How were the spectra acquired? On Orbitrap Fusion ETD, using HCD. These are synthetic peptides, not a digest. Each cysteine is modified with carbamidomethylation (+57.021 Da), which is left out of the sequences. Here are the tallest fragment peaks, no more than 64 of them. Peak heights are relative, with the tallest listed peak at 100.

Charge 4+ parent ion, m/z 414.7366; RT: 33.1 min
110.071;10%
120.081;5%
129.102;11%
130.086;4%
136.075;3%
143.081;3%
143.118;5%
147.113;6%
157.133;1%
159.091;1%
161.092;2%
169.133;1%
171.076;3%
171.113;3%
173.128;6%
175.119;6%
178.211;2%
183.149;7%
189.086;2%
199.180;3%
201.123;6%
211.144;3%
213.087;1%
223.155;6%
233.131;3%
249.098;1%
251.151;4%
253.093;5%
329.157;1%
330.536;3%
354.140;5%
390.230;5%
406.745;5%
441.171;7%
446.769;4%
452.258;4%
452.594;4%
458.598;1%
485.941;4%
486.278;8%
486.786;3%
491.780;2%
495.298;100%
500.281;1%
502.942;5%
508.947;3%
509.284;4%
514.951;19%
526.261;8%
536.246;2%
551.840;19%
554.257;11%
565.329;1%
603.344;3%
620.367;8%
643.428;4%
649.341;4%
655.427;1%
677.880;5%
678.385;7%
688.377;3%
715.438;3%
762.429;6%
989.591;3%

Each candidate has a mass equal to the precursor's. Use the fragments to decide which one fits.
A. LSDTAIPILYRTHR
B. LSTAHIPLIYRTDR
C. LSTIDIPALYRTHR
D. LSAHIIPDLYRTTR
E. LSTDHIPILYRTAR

The answer is E, LSTDHIPILYRTAR.

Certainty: 99%
Annotated peaks: 110.07 imm H, 136.08 imm Y, 161.09 int(ST-CO), 171.08 int(ST-H2O), 173.13 a2, 175.12 y1, 183.15 int(IP-CO), 189.09 int(ST), 201.12 b2, 211.14 int(IP), 223.16 int(HI-CO), 251.15 int(HI), 253.09 int(DH), 330.54 y8+++, 354.14 int(TDH), 390.23 y6++, 441.17 int(STDH), 446.77 y7++, 452.26 y11+++, 452.59 y11+++ M+1, 485.94 y12+++, 486.28 y4-NH3, 495.30 y8++, 514.95 y13+++, 526.26 a5, 536.25 b5-H2O, 551.84 y9++, 554.26 b5, 620.37 y10++, 677.88 y11++, 678.39 y11++ M+1, 762.43 y6-NH3, 989.59 y8